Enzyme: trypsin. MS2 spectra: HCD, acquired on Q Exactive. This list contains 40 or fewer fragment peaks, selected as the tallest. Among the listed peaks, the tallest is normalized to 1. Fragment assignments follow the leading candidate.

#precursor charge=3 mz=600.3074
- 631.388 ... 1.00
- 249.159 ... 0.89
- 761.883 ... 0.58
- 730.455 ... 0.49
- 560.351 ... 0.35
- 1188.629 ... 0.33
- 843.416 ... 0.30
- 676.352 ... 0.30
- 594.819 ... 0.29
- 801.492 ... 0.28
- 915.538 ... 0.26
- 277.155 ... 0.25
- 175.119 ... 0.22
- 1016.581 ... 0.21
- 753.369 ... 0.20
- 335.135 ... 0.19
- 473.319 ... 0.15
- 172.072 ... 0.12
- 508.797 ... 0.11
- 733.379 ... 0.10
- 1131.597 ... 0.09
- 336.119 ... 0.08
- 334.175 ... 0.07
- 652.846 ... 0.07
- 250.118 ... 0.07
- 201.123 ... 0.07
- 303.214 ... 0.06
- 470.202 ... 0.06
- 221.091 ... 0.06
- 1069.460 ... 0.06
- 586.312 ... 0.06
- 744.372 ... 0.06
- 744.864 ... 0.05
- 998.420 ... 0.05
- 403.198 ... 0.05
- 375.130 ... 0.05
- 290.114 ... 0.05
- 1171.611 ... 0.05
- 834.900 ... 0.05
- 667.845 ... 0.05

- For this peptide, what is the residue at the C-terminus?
  R, that is, arginine.

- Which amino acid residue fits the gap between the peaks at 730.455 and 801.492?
  A residue mass of 71.037, that of alanine (A), matches the observed gap of 71.037.

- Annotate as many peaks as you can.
  175.119: y1 +R | 303.214: y2 +K | 473.319: y4 +GL | 560.351: y5 +S | 631.388: y6 +A | 730.455: y7 +V | 801.492: y8 +A | 915.538: y9 +N | 1016.581: y10 +T | 508.797: y10++ | 1188.629: y12 +GD | 594.819: y12++ | 676.352: y13++ +Y | 733.379: y14++ +N | 761.883: y15++ +G | 843.416: y16++ +Y | 277.155: b2 +IY | 334.175: b3 +G | 998.420: b9 | 1069.460: b10 +A | 1171.611: y12-NH3 | 586.312: y12-NH3++ | 667.845: y13-NH3++ | 753.369: y15-NH3++ | 834.900: y16-NH3++ | 249.159: a2 | 172.072: internal GN | 221.091: internal YG | 335.135: internal YGN | 336.119: internal YGD

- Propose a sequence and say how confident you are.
  IYGNYGDTNAVASGLKR
Confidence in the match: firm, 99%

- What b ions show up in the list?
  b2, b3, b9 and b10.

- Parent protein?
  Ferredoxin oxidoreductase beta subunit (forB2, O67230), residues 94 to 110.

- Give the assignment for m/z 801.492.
  m/z 801.492 = y8; the last 8 residues (AVASGLKR), charge 1+.

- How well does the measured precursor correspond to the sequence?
  Expected m/z 600.3076; deviation -0.3 ppm.